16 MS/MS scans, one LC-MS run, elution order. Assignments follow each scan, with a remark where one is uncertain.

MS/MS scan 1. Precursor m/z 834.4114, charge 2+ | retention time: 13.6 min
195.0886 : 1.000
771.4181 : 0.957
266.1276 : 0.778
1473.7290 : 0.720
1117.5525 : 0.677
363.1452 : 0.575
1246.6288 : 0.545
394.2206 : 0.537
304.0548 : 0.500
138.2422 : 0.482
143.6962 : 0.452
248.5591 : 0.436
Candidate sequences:
1. GHAGVQGNVSAETHFR selected as M+1 [toss-up]
Measured neutral mass: 1666.808 Da (M+1 peak)
Peak assignments: b2 195.0886 | b3 266.1276 | y10 1117.5525

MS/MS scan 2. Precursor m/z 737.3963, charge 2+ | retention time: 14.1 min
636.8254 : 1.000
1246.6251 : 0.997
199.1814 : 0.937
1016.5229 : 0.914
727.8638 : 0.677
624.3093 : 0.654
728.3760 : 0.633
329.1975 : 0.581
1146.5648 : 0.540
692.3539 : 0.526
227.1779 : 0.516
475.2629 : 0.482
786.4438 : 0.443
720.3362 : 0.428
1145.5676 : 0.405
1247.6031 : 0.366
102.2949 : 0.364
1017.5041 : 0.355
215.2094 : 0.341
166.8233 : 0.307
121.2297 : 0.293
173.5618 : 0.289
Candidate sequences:
1. LLTEGGENENLRK selected as M+1 [toss-up]
Measured neutral mass: 1472.778 Da (M+1 peak)
Peak assignments: a2 199.1814 | b2 227.1779 | precursor-17(2+) 728.3760 | y9 1016.5229 | y10 1145.5676 | y10 isotope 1146.5648 | y11 1246.6251

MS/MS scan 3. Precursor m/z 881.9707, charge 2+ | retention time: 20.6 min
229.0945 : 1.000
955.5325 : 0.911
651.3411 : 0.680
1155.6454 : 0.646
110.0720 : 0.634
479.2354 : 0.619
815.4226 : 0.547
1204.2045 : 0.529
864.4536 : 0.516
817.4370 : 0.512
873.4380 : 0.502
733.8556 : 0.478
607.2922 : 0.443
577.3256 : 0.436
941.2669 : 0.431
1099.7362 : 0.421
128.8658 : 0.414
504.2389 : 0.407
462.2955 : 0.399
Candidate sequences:
1. NNLHQSIHIQDTTIK selected as M+1 [very likely]
Mods: none | Molecular formula: C75H124N24O25 | Source protein: Mitochondrial translation optimization protein 1 (MTO1, P53070) | Taxon: Saccharomyces cerevisiae | Measured neutral mass: 1761.927 Da (M+1 peak) | Residues whose order the peaks leave open: L3-H4, S6-I7, H8-Q10, T12-K15
Peak assignments: imm. H 110.0720 | b2 229.0945 | y4 462.2955 | b4 479.2354 | y5 577.3256 | b5 607.2922 | y8 955.5325 | y10 1155.6454

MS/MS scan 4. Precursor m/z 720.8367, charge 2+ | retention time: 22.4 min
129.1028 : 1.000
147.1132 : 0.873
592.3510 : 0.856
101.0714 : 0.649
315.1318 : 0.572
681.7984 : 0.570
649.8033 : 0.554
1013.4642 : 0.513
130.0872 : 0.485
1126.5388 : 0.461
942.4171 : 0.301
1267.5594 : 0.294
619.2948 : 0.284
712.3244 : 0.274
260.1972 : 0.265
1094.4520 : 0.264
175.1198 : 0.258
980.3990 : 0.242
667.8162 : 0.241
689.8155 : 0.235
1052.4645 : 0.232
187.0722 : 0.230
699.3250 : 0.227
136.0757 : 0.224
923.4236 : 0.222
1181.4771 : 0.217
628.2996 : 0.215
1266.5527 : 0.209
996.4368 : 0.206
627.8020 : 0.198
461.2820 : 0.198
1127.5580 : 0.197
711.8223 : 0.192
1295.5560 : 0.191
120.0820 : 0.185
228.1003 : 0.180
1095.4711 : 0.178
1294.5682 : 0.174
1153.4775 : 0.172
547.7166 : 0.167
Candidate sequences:
1. ADQLANDTENSIK with a sodium ion in place of a proton (+21.982 Da); the site is not settled [toss-up]
2. ADQLANDTENSLK with a sodium ion in place of a proton (+21.982 Da); the site is not settled [toss-up]
I/L variants: identical fragment masses.
Measured neutral mass: 1439.659 Da
Peak assignments for the leading candidate: imm. Q 101.0714 | y1-18 129.1028 | y1-17 130.0872 | y1 147.1132 | b2 187.0722 | y2 260.1972 | b3 315.1318 | y4 461.2820 | y11-17(2+) 619.2948 | y11(2+) 627.8020 | y11(2+) isotope 628.2996 | precursor-18(2+) 711.8223 | precursor-17(2+) 712.3244 | y8 942.4171 | b9 980.3990 | y9-17 996.4368 | y9 1013.4642 | b10 1094.4520 | y10 1126.5388 | a11 1153.4775 | b11 1181.4771 | b12 1294.5682

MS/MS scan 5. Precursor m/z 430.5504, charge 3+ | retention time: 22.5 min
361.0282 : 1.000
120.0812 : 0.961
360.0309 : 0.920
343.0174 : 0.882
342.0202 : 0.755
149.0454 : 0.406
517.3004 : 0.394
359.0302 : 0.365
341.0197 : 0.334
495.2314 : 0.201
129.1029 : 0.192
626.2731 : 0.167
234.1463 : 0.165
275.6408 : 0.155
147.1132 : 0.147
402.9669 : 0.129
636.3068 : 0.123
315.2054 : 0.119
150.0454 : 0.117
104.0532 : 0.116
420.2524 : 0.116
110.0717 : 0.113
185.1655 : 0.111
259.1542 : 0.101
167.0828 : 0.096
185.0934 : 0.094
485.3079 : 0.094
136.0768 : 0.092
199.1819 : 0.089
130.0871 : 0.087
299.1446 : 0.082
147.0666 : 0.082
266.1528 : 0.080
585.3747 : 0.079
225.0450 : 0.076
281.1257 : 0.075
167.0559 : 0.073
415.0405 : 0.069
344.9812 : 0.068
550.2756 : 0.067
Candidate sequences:
1. ATHANMFPSVSK [near certain]
Mods: none | Molecular formula: C56H88N16O17S | Source protein: Homocitrate dehydratase, mitochondrial (ACO2, P39533) | Taxon: Saccharomyces cerevisiae | Measured neutral mass: 1288.629 Da | Residues whose order the peaks leave open: A1-N5, S9-V10
Peak assignments: imm. M 104.0532 | imm. H 110.0717 | imm. F 120.0812 | y1-18 129.1029 | y1-17 130.0871 | y1 147.1132 | y2 234.1463 | y5(2+) 259.1542 | y3-18 315.2054 | y4 420.2524 | b5 495.2314 | y5 517.3004 | y10-18(2+) 550.2756 | b6 626.2731

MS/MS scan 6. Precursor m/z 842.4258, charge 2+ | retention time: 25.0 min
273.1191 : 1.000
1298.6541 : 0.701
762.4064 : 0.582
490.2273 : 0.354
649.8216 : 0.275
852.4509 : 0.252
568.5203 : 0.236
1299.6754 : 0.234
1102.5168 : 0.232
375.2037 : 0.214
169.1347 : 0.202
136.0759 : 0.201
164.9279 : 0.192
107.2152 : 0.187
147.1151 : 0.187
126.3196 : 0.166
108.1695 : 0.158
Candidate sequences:
1. TGNLPVYSAYKN[+0.9840]GGNK [very likely]
2. TGNLPVYSAYKNGGN[+0.9840]K [long shot]
The peaks do not settle the modification site.
Mods: deamidation on N12 | Molecular formula: C74H114N20O25 | Source protein: Large ribosomal subunit protein mL49 (IMG2, P25642) | Taxon: Saccharomyces cerevisiae | Measured neutral mass: 1682.837 Da | Residues whose order the peaks leave open: T1-N3, P5-V6, Y7-K11, G13-N15
Peak assignments for the leading candidate: imm. Y 136.0759 | y1 147.1151 | b3 273.1191 | y4 375.2037 | y5 490.2273 | y12(2+) 649.8216 | y10 1102.5168 | y12 1298.6541

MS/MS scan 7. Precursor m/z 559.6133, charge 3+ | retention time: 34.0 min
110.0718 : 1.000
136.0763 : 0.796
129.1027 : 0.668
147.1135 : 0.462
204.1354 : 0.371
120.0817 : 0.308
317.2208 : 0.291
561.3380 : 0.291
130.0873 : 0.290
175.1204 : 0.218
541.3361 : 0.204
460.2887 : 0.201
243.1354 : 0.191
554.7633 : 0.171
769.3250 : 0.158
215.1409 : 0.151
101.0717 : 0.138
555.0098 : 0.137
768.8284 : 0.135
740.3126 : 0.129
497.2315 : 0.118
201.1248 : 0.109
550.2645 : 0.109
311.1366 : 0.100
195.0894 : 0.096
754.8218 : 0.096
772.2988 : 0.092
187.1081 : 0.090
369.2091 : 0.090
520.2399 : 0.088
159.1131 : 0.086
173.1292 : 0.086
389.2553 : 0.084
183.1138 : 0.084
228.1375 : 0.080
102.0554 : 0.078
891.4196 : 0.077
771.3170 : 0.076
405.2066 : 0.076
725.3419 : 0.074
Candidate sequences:
1. INMDLAKEEIN[+0.9840]GNSK [likely]
Measured neutral mass: 1675.818 Da
Peak assignments: imm. E 102.0554 | y1-18 129.1027 | y1-17 130.0873 | y1 147.1135 | b2 228.1375 | y4 405.2066 | y5 520.2399 | y13(2+) 725.3419 | y8 891.4196

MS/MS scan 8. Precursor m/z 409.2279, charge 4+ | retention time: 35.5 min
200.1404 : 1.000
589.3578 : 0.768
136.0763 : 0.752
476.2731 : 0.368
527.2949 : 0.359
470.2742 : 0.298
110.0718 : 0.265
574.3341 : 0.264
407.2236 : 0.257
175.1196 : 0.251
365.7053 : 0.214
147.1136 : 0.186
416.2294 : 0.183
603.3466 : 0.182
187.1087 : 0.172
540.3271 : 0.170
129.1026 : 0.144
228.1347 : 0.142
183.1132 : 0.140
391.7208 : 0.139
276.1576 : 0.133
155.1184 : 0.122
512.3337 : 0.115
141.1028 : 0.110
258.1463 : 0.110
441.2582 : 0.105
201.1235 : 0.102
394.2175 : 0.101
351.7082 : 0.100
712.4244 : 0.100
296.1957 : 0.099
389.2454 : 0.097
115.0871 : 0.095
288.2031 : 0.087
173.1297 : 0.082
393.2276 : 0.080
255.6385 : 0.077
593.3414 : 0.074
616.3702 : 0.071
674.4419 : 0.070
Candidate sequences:
1. TGHALLHTLYGQ[-17.0265]ALR [likely]
Measured neutral mass: 1632.882 Da
Peak assignments: imm. H 110.0718 | imm. Y 136.0763 | y1 175.1196 | y5-17(2+) 255.6385 | y2 288.2031 | b7(2+) 365.7053 | b8-18(2+) 407.2236 | b8(2+) 416.2294 | y4 470.2742 | y5 527.2949 | b6 593.3414

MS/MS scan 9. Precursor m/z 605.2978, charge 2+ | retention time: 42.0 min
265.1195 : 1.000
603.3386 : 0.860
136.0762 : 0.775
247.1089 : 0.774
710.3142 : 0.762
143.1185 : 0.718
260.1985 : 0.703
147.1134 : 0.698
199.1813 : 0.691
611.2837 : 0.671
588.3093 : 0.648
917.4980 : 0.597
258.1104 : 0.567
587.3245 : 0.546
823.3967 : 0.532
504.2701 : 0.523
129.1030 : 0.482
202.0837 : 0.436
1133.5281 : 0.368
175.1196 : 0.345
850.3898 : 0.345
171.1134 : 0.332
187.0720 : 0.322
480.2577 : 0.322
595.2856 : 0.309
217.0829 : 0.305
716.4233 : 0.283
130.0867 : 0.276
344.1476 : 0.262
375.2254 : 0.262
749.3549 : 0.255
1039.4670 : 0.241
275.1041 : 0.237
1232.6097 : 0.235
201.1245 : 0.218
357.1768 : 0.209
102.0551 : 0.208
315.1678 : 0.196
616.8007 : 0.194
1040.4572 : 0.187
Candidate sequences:
1. GLSELN[+0.9840]DAFSR [very likely]
Mods: deamidation on N6 | Molecular formula: C51H80N14O20 | Source protein: Altered inheritance of mitochondria protein 18, mitochondrial (AIM18, P38884) | Taxon: Saccharomyces cerevisiae | Measured neutral mass: 1208.581 Da | Residues whose order the peaks leave open: G1-L2, S3-E4, A8-S10
Peak assignments: imm. E 102.0551 | a2 143.1185 | b2 171.1134 | y1 175.1196 | y4 480.2577 | y5 595.2856 | y6 710.3142 | y7 823.3967 | y9 1039.4670

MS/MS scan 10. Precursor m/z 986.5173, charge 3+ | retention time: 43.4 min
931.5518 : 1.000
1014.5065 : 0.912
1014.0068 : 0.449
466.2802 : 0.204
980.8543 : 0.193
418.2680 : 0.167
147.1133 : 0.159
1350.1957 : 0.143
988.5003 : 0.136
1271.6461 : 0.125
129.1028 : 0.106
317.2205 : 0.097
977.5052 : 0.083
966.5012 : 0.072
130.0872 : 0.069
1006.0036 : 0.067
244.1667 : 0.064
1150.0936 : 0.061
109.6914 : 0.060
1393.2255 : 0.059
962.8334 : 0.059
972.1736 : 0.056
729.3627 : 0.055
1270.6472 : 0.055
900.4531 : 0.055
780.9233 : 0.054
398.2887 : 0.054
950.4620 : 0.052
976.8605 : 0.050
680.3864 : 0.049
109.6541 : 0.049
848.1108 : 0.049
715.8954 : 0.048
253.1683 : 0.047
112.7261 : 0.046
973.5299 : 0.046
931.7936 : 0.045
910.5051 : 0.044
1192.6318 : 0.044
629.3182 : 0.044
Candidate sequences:
1. LRKPIHADPPSFAEQSTSAEILETGIK and a sodium ion in place of a proton (+21.982 Da), position not fixed by the fragments [toss-up]
Measured neutral mass: 2956.530 Da
Peak assignments: y1-18 129.1028 | y1-17 130.0872 | y1 147.1133 | b2-17 253.1683 | y3 317.2205 | b3 398.2887 | y4 418.2680 | b8(2+) 466.2802 | b12(2+) 680.3864 | b13(2+) 715.8954 | b8 931.5518 | precursor-17(3+) 980.8543 | y19(2+) 1014.0068 | y19(2+) isotope 1014.5065 | y12 1270.6472 | y24-18(2+) 1271.6461

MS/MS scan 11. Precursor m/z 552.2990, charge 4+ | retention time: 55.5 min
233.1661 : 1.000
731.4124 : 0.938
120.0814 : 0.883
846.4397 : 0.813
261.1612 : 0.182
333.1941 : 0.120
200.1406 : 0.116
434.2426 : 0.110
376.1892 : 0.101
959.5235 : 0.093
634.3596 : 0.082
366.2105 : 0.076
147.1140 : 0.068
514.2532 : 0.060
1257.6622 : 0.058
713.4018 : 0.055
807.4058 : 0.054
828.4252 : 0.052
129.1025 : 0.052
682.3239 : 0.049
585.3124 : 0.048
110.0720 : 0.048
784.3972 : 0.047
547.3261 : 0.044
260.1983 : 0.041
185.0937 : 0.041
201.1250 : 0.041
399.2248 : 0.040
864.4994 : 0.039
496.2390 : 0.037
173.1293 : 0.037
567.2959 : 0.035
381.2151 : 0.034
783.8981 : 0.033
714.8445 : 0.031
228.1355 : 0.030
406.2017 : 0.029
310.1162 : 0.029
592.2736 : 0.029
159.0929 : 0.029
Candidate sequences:
1. NLVSLIN[+0.9840]GHPYLEVAHVSSR [long shot]
Measured neutral mass: 2205.167 Da
Peak assignments: imm. H 110.0720 | a2 200.1406 | b2 228.1355 | y5-18 567.2959 | y5 585.3124 | y14(2+) 783.8981 | y14(2+) isotope 784.3972 | y11 1257.6622

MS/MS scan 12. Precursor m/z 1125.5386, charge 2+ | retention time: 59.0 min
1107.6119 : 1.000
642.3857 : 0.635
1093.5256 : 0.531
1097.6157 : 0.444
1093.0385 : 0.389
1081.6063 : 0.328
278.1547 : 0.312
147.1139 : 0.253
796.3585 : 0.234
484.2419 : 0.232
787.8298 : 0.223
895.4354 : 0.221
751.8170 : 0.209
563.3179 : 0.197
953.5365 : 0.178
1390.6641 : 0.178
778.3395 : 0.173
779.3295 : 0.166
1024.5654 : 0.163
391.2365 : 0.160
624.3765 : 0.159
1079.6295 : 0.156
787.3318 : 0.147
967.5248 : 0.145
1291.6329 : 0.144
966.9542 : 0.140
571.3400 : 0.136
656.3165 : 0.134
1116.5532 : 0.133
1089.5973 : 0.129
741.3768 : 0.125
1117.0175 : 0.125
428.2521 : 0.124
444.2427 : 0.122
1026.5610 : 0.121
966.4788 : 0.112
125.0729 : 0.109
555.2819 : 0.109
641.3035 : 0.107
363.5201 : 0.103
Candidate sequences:
1. SAGLENSHVDM[+15.9949]TEDAITALMK selected as M+1 [very likely]
Mods: oxidation on M11 | Molecular formula: C92H153N25O36S2 | Source protein: Lon protease homolog, mitochondrial (PIM1, P36775) | Taxon: Saccharomyces cerevisiae | Measured neutral mass: 2249.063 Da (M+1 peak) | Residues whose order the peaks leave open: S1-H8, D10-D14, T17-A18
Peak assignments: y1 147.1139 | y2 278.1547 | y3 391.2365 | y5 563.3179 | b7-18 641.3035 | b14(2+) 751.8170 | b8-18 778.3395 | b8-17 779.3295 | b15(2+) 787.3318 | b15(2+) isotope 787.8298 | b8 796.3585 | b9 895.4354 | precursor-64(2+) 1093.0385

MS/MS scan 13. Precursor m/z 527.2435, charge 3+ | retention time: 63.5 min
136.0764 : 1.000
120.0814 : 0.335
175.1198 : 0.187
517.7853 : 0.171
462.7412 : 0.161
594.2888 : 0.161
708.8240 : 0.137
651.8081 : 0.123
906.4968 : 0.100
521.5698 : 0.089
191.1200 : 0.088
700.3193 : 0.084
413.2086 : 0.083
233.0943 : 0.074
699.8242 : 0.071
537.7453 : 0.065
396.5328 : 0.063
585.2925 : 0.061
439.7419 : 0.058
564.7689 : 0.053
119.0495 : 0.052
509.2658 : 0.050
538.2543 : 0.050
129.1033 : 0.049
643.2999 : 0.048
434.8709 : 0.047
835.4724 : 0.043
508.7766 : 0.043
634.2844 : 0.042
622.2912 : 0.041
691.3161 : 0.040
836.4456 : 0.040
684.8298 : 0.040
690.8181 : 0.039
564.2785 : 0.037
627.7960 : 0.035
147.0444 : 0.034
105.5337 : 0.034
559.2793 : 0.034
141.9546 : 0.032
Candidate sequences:
1. YNDLGALAYLGSER plus a calcium ion in place of two protons (+37.947 Da), site not determined [long shot]
Measured neutral mass: 1578.709 Da
Peak assignments: imm. Y 136.0764 | y1 175.1198 | y12(3+) 434.8709 | precursor-17(3+) 521.5698 | y10(2+) 537.7453 | y11-18(2+) 585.2925 | y11(2+) 594.2888 | b6 634.2844 | y12-17(2+) 643.2999 | y12(2+) 651.8081 | y13-18(2+) 699.8242 | y13-17(2+) 700.3193 | y13(2+) 708.8240

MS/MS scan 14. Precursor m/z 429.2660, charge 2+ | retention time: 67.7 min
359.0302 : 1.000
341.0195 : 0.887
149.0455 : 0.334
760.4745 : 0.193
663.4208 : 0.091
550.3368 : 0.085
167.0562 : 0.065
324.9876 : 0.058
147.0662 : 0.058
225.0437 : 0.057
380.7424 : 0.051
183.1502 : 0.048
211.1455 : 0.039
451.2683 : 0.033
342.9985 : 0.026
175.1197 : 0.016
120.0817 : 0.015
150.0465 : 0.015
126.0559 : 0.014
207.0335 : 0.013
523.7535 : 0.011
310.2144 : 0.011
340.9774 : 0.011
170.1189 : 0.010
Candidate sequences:
1. PPLVLYR [very likely]
Mods: none | Molecular formula: C42H68N10O9 | Source protein: Succinate dehydrogenase assembly factor 3, mitochondrial (SDH7, Q04401) | Taxon: Saccharomyces cerevisiae | Measured neutral mass: 856.517 Da | Residues whose order the peaks leave open: L5-Y6
Peak assignments: y1 175.1197 | y6(2+) 380.7424 | y3 451.2683 | y4 550.3368 | y5 663.4208 | y6 760.4745

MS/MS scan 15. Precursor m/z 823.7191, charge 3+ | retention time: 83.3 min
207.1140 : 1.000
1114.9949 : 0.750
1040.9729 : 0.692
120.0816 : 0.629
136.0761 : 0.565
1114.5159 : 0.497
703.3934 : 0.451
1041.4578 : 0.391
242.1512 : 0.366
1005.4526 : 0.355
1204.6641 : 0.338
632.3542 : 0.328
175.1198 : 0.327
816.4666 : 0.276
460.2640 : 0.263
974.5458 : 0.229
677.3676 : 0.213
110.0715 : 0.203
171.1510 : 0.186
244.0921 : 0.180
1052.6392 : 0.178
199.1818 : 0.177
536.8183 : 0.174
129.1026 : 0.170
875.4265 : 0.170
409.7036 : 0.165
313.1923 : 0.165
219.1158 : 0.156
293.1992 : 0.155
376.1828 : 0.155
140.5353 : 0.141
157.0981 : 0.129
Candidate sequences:
1. GAIFAYDEGFATDDGTLATAVWR and a sodium ion in place of a proton (+21.982 Da), position not fixed by the fragments [toss-up]
Measured neutral mass: 2468.135 Da
Peak assignments: imm. F 120.0816 | imm. Y 136.0761 | y1 175.1198 | int(FA) 219.1158 | b3 242.1512 | y5 632.3542 | y6 703.3934 | y9 974.5458 | y18(2+) 1005.4526 | y19(2+) 1040.9729 | y20(2+) 1114.5159

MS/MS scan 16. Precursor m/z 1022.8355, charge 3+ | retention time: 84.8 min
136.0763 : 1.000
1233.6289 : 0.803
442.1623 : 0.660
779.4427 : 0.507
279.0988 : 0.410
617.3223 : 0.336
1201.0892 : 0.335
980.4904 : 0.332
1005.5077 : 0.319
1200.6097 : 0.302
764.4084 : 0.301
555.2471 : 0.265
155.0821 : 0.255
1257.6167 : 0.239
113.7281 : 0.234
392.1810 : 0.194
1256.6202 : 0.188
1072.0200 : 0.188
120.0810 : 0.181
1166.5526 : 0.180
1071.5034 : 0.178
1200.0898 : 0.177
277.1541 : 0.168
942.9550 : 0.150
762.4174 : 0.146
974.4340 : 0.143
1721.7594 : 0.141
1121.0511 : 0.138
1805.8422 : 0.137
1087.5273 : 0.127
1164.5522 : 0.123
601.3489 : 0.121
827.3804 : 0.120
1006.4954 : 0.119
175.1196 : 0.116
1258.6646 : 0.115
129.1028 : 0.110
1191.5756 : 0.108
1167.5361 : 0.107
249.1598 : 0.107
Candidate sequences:
1. YDYLISAVGAEPNTFGIPGVTDYGHFLK plus a sodium ion in place of a proton (+21.982 Da), site not determined [toss-up]
Measured neutral mass: 3065.485 Da
Peak assignments: imm. F 120.0810 | y1-18 129.1028 | imm. Y 136.0763 | int(PG) 155.0821 | int(YL-28) 249.1598 | int(YL) 277.1541 | b2 279.0988 | int(DYL) 392.1810 | b3 442.1623 | b4 555.2471 | y5 601.3489 | y11(2+) 617.3223 | y6 764.4084 | y8 980.4904 | y20(2+) 1071.5034 | y21(2+) 1121.0511 | y23-17(2+) 1191.5756 | y23(2+) 1200.0898 | y11 1233.6289 | y24(2+) 1256.6202

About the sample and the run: Origin (species): Saccharomyces cerevisiae. Sample conditions: material: mitochondria; genotype: fmp40 deletion; method: Orbitrap Exploris 480, DDA positive mode. Digestion protease: trypsin. The spectra were recorded with HCD fragmentation.